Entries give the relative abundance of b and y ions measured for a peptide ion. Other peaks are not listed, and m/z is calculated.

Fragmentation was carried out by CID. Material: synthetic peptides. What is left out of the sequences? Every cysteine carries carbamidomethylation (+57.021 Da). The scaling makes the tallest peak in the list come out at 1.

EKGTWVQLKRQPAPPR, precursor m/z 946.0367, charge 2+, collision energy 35
881.515=1.000 (y15^2)
1522.849=0.316 (b13)
665.373=0.235 (y6)
537.314=0.214 (y5)
817.468=0.201 (y14^2)
1226.700=0.140 (b10)
369.224=0.125 (y3)
1354.759=0.112 (b11)
738.433=0.094 (y12^2)
858.981=0.093 (b15^2)
761.928=0.084 (b13^2)
788.957=0.071 (y13^2)
821.474=0.063 (y7)
1070.599=0.059 (b9)
810.454=0.057 (b14^2)
1716.954=0.048 (b15)
645.394=0.035 (y11^2)
1190.712=0.033 (y10)
1062.653=0.033 (y9)
829.420=0.029 (b7)
701.362=0.022 (b6)
595.859=0.021 (y10^2)
1289.780=0.020 (y11)
1619.902=0.016 (b14)
602.293=0.016 (b5)
440.262=0.015 (y4)
726.410=0.010 (b12^2)
416.214=0.010 (b4)
1451.812=0.009 (b12)
949.569=0.006 (y8)
272.172=0.005 (y2)
315.166=0.005 (b3)
531.830=0.005 (y9^2)
475.288=0.004 (y8^2)
613.854=0.003 (b10^2)
1475.859=0.002 (y12)
1576.907=0.002 (y13)
1633.928=0.002 (y14)
942.504=0.001 (b8)

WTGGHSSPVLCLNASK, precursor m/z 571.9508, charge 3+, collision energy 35
501.276=1.000 (y9^2)
692.340=0.912 (y6)
713.859=0.694 (y14^2)
805.424=0.666 (y7)
532.309=0.526 (y5)
764.383=0.511 (y15^2)
403.215=0.461 (y7^2)
511.756=0.408 (b10^2)
455.214=0.351 (b9^2)
909.421=0.290 (b9)
419.225=0.223 (y4)
705.335=0.183 (b13^2)
346.673=0.173 (y6^2)
784.370=0.172 (b15^2)
288.134=0.156 (b2)
740.854=0.151 (b14^2)
588.308=0.134 (y11^2)
345.156=0.118 (b3)
539.236=0.116 (b5)
648.314=0.111 (b12^2)
591.772=0.099 (b11^2)
357.154=0.083 (b7^2)
1001.545=0.080 (y9)
1022.505=0.074 (b10)
626.268=0.062 (b6)
405.680=0.060 (b8^2)
656.838=0.059 (y12^2)
685.348=0.054 (y13^2)
402.177=0.048 (b4)
904.492=0.047 (y8)
305.182=0.040 (y3)
234.145=0.035 (y2)
266.658=0.026 (y5^2)
270.122=0.019 (b5^2)
810.353=0.016 (b8)
313.638=0.014 (b6^2)
1175.609=0.006 (y11)
210.116=0.005 (y4^2)
1088.577=0.002 (y10)
1295.620=0.001 (b12)

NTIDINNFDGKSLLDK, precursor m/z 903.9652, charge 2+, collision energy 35
875.483=1.000 (y8)
760.456=0.823 (y7)
796.420=0.773 (y14^2)
1250.638=0.696 (y11)
739.878=0.374 (y13^2)
1478.749=0.358 (y13)
682.364=0.351 (y12^2)
1363.722=0.297 (y12)
557.293=0.254 (b5)
1136.595=0.246 (y10)
575.340=0.244 (y5)
1047.474=0.226 (b9)
1022.552=0.221 (y9)
1232.591=0.196 (b11)
1545.791=0.195 (b14)
1660.818=0.188 (b15)
846.944=0.180 (y15^2)
375.224=0.177 (y3)
444.209=0.171 (b4)
830.912=0.170 (b15^2)
488.308=0.117 (y4)
773.399=0.114 (b14^2)
1104.496=0.105 (b10)
1432.707=0.104 (b13)
262.140=0.083 (y2)
1319.623=0.082 (b12)
785.379=0.073 (b7)
329.182=0.070 (b3)
671.336=0.069 (b6)
703.435=0.058 (y6)
932.447=0.058 (b8)
1591.833=0.056 (y14)
438.245=0.033 (y8^2)
716.857=0.032 (b13^2)
660.315=0.027 (b12^2)
616.799=0.007 (b11^2)

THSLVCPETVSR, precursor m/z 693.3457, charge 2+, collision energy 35
1147.578=1.000 (y10)
848.393=0.875 (y7)
947.461=0.438 (y8)
1060.546=0.377 (y9)
538.298=0.343 (b5)
239.114=0.303 (b2)
642.822=0.112 (y11^2)
462.267=0.107 (y4)
688.362=0.101 (y6)
439.230=0.099 (b4)
326.146=0.090 (b3)
1211.573=0.068 (b11)
1124.541=0.049 (b10)
591.310=0.045 (y5)
262.151=0.045 (y2)
574.292=0.043 (y10^2)
606.290=0.040 (b11^2)
344.685=0.036 (y6^2)
795.382=0.030 (b7)
924.424=0.028 (b8)
513.240=0.021 (b9^2)
474.234=0.020 (y8^2)
361.219=0.020 (y3)
1025.472=0.020 (b9)
398.195=0.014 (b7^2)
424.700=0.010 (y7^2)
698.329=0.008 (b6)
1284.636=0.001 (y11)

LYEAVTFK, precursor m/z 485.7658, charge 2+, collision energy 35
694.377=1.000 (y6)
277.155=0.254 (b2)
565.334=0.170 (y5)
857.440=0.091 (y7)
395.229=0.064 (y3)
477.234=0.063 (b4)
406.197=0.055 (b3)
494.297=0.042 (y4)
576.303=0.029 (b5)
429.224=0.021 (y7^2)
294.181=0.015 (y2)
677.350=0.013 (b6)
824.419=0.004 (b7)
147.113=0.002 (y1)
247.652=0.001 (y4^2)
347.692=0.001 (y6^2)

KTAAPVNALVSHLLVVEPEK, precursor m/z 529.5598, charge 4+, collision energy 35
625.361=1.000 (y11^2)
681.903=0.958 (y12^2)
682.388=0.958 (b7)
651.880=0.881 (b13^2)
708.422=0.796 (b14^2)
472.617=0.682 (b14^3)
575.827=0.636 (y10^2)
700.388=0.568 (y6)
601.319=0.475 (y5)
717.422=0.462 (y13^2)
774.443=0.408 (y14^2)
505.640=0.397 (b15^3)
757.956=0.397 (b15^2)
377.216=0.356 (b8^2)
433.758=0.352 (b9^2)
372.224=0.321 (b4)
516.631=0.284 (y14^3)
454.938=0.269 (y12^3)
502.251=0.256 (y4)
483.293=0.229 (b10^2)
373.208=0.208 (y3)
753.425=0.207 (b8)
568.345=0.206 (b6)
350.697=0.206 (y6^2)
341.698=0.168 (b7^2)
595.338=0.164 (b12^2)
469.277=0.142 (b5)
301.163=0.126 (y5^2)
301.187=0.126 (b3)
614.028=0.119 (b18^3)
417.243=0.095 (y11^3)
582.005=0.095 (y16^3)
434.922=0.090 (b13^3)
478.617=0.088 (y13^3)
657.042=0.069 (b19^3)
284.676=0.049 (b6^2)
463.781=0.043 (y8^2)
538.663=0.039 (b16^3)
807.490=0.036 (b16^2)
629.363=0.035 (y18^3)
235.142=0.032 (b5^2)
813.472=0.030 (y7)
397.228=0.030 (b12^3)
407.239=0.030 (y7^2)
605.684=0.029 (y17^3)
866.509=0.028 (b9)
663.046=0.027 (y19^3)
581.677=0.024 (b17^3)
384.220=0.024 (y10^3)
355.210=0.023 (y9^3)
187.108=0.021 (y3^2)
251.629=0.020 (y4^2)
872.012=0.020 (b17^2)
230.150=0.018 (b2)
276.155=0.015 (y2)
926.556=0.006 (y8)
943.541=0.004 (y18^2)
908.022=0.003 (y17^2)
151.097=0.001 (b3^2)
965.578=0.001 (b10)

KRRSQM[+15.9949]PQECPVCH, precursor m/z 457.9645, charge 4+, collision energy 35
439.877=1.000 (b10^3)
512.229=0.485 (y4)
441.304=0.167 (b3)
579.296=0.095 (b9^2)
256.618=0.077 (y4^2)
515.552=0.077 (y12^3)
450.745=0.074 (b7^2)
343.519=0.064 (b8^3)
415.176=0.059 (y3)
514.775=0.054 (b8^2)
659.311=0.047 (b10^2)
505.250=0.037 (b12^3)
336.633=0.032 (y5^2)
672.259=0.024 (y5)
316.107=0.020 (y2)
558.594=0.013 (b13^3)
300.833=0.011 (b7^3)
402.219=0.010 (b6^2)
156.077=0.009 (y1)
801.302=0.009 (y6)
219.470=0.008 (b5^3)
656.395=0.006 (b5)
401.155=0.006 (y6^2)
285.203=0.006 (b2)
268.482=0.004 (b6^3)
850.874=0.003 (y13^2)
567.585=0.003 (y13^3)
837.387=0.002 (b13^2)
147.773=0.002 (b3^3)

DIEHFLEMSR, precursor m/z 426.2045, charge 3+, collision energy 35
524.748=1.000 (y8^2)
522.234=0.171 (y4)
393.191=0.146 (y3)
229.118=0.107 (b2)
442.711=0.092 (b7^2)
378.190=0.090 (b6^2)
262.151=0.050 (y2)
642.288=0.032 (b5)
460.226=0.031 (y7^2)
508.231=0.030 (b8^2)
755.372=0.029 (b6)
261.621=0.020 (y4^2)
884.415=0.019 (b7)
581.290=0.019 (y9^2)
175.119=0.018 (y1)
197.099=0.018 (y3^2)
318.163=0.013 (y5^2)
495.220=0.012 (b4)
782.387=0.011 (y6)
321.648=0.008 (b5^2)
551.747=0.005 (b9^2)
391.697=0.004 (y6^2)
635.318=0.003 (y5)
358.161=0.003 (b3)
248.114=0.001 (b4^2)

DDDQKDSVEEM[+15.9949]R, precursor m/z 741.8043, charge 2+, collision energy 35
881.367=1.000 (y7)
684.291=0.868 (y11^2)
626.777=0.754 (y10^2)
569.264=0.738 (y9^2)
766.340=0.682 (y6)
717.269=0.458 (b6)
580.240=0.441 (y4)
1009.462=0.318 (y8)
451.197=0.247 (y3)
322.154=0.198 (y2)
1161.454=0.176 (b10)
679.308=0.171 (y5)
516.709=0.171 (b9^2)
474.147=0.168 (b4)
346.088=0.144 (b3)
903.369=0.129 (b8)
1032.412=0.129 (b9)
581.231=0.112 (b10^2)
602.242=0.103 (b5)
505.235=0.096 (y8^2)
804.301=0.074 (b7)
452.188=0.057 (b8^2)
231.061=0.049 (b2)
1308.490=0.045 (b11)
359.138=0.017 (b6^2)
1137.521=0.017 (y9)
654.748=0.016 (b11^2)
441.187=0.005 (y7^2)

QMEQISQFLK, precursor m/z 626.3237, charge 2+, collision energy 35
863.499=1.000 (y7)
735.440=0.938 (y6)
407.265=0.797 (y3)
992.451=0.729 (b8)
992.541=0.729 (y8)
389.149=0.716 (b3)
535.324=0.438 (y4)
260.106=0.401 (b2)
260.197=0.401 (y2)
1105.535=0.259 (b9)
432.253=0.181 (y7^2)
496.774=0.177 (y8^2)
622.356=0.138 (y5)
517.208=0.121 (b4)
717.324=0.098 (b6)
845.382=0.098 (b7)
562.294=0.084 (y9^2)
1123.582=0.059 (y9)
311.682=0.021 (y5^2)
368.224=0.010 (y6^2)
630.292=0.002 (b5)

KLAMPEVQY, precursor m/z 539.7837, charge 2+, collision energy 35
444.264=1.000 (b4)
635.304=0.847 (y5)
897.486=0.766 (b8)
769.428=0.432 (b7)
449.247=0.350 (b8^2)
182.081=0.252 (y1)
670.359=0.164 (b6)
310.140=0.158 (y2)
766.344=0.113 (y6)
385.217=0.111 (b7^2)
313.223=0.070 (b3)
409.208=0.042 (y3)
837.381=0.020 (y7)
242.186=0.017 (b2)
335.683=0.007 (b6^2)
271.162=0.004 (b5^2)
950.465=0.002 (y8)